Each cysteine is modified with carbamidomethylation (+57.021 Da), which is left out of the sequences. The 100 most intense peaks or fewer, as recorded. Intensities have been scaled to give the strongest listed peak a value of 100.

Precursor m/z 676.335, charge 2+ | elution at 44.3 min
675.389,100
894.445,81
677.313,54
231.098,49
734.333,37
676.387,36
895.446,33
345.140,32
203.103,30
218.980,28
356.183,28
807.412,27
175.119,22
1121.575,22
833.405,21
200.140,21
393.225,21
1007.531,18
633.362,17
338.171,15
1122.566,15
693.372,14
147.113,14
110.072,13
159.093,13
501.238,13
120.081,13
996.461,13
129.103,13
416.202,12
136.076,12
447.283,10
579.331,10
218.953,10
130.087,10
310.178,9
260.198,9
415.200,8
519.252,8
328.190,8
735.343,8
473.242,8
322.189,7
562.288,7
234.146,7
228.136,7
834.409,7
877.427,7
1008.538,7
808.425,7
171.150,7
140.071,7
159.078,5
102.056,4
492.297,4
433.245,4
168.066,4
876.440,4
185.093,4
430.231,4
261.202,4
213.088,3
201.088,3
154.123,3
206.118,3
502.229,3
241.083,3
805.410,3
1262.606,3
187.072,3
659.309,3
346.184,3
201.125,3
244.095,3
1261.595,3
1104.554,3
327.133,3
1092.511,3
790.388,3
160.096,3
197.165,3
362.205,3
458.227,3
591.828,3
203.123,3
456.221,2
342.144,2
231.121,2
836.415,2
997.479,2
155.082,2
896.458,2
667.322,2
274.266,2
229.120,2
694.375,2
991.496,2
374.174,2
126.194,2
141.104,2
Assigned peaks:
894.445	y8
231.098	b2
895.446	y8 isotope
345.140	b3
203.103	a2
807.412	y7
175.119	y1
1121.575	y10
200.140	int NL-28
393.225	y3
1007.531	y9
693.372	y6
120.081	immonium F
579.331	y5
322.189	y2
228.136	int NL
877.427	y8-17
1008.538	y9 isotope
102.056	immonium E
492.297	y4
876.440	y8-18
430.231	a4
213.088	b2-18
659.309	b6
201.125	int LS
244.095	int EN
1104.554	y10-17
327.133	b3-18
790.388	y7-17
458.227	b4
667.322	parent-18^2
694.375	y6 isotope
Interpretation: TENLSNNSVAFR
Confidence in the match: 99%
Modified residues: none
Chemical formula: C56H90N18O21
Calculated monoisotopic mass: 1350.6528 Da
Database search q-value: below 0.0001
Source protein: Vesicle-associated membrane protein 7 (Vamp7, Q7JYX5)
Neutral mass: 1350.655 Da

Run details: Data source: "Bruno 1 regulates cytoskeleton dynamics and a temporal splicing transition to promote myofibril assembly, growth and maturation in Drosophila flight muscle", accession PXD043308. Sample origin: Drosophila melanogaster. The digest was prepared with trypsin. Precursors were fragmented using HCD; instrument: Q Exactive HF.